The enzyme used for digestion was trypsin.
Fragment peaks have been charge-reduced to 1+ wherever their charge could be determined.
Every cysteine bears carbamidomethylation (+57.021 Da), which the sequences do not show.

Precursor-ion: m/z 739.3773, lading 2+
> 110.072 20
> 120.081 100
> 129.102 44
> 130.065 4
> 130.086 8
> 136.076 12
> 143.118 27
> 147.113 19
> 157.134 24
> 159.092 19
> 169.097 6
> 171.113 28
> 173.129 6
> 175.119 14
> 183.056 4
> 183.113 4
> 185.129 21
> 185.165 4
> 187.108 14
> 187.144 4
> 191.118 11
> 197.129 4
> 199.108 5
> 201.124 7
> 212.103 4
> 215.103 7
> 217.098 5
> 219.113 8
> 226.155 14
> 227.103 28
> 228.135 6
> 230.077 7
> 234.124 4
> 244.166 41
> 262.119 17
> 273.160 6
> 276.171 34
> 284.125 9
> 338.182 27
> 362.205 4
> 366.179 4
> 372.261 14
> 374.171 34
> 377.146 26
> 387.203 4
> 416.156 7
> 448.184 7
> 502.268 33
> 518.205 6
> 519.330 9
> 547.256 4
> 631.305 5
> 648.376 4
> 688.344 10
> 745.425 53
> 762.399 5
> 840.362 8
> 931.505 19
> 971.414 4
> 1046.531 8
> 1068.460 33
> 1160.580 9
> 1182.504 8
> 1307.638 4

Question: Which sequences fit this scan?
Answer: VAFNDWPEFKPK
Confidence: 0.99
Alternative assignments: -

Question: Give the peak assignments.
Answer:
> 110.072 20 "n/a"
> 120.081 100 "imm(F)"
> 129.102 44 "y1-H2O"
> 130.065 4 "n/a"
> 130.086 8 "y1-NH3"
> 136.076 12 "n/a"
> 143.118 27 "a2"
> 147.113 19 "y1"
> 157.134 24 "n/a"
> 159.092 19 "imm(W)"
> 169.097 6 "n/a"
> 171.113 28 "b2"
> 173.129 6 "n/a"
> 175.119 14 "n/a"
> 183.056 4 "n/a"
> 183.113 4 "n/a"
> 185.129 21 "n/a"
> 185.165 4 "n/a"
> 187.108 14 "n/a"
> 187.144 4 "n/a"
> 191.118 11 "n/a"
> 197.129 4 "n/a"
> 199.108 5 "n/a"
> 201.124 7 "n/a"
> 212.103 4 "n/a"
> 215.103 7 "n/a"
> 217.098 5 "n/a"
> 219.113 8 "n/a"
> 226.155 14 "y2-H2O"
> 227.103 28 "n/a"
> 228.135 6 "n/a"
> 230.077 7 "n/a"
> 234.124 4 "n/a"
> 244.166 41 "y2"
> 262.119 17 "n/a"
> 273.160 6 "n/a"
> 276.171 34 "n/a"
> 284.125 9 "n/a"
> 338.182 27 "n/a"
> 362.205 4 "n/a"
> 366.179 4 "n/a"
> 372.261 14 "y3"
> 374.171 34 "PEF internal"
> 377.146 26 "FND internal"
> 387.203 4 "n/a"
> 416.156 7 "NDW internal"
> 448.184 7 "AFND internal"
> 502.268 33 "PEFK internal"
> 518.205 6 "n/a"
> 519.330 9 "y4"
> 547.256 4 "b5"
> 631.305 5 "n/a"
> 648.376 4 "y5"
> 688.344 10 "n/a"
> 745.425 53 "y6"
> 762.399 5 "n/a"
> 840.362 8 "n/a"
> 931.505 19 "y7"
> 971.414 4 "n/a"
> 1046.531 8 "y8"
> 1068.460 33 "n/a"
> 1160.580 9 "y9"
> 1182.504 8 "n/a"
> 1307.638 4 "y10"

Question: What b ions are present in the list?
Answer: b2 and b5.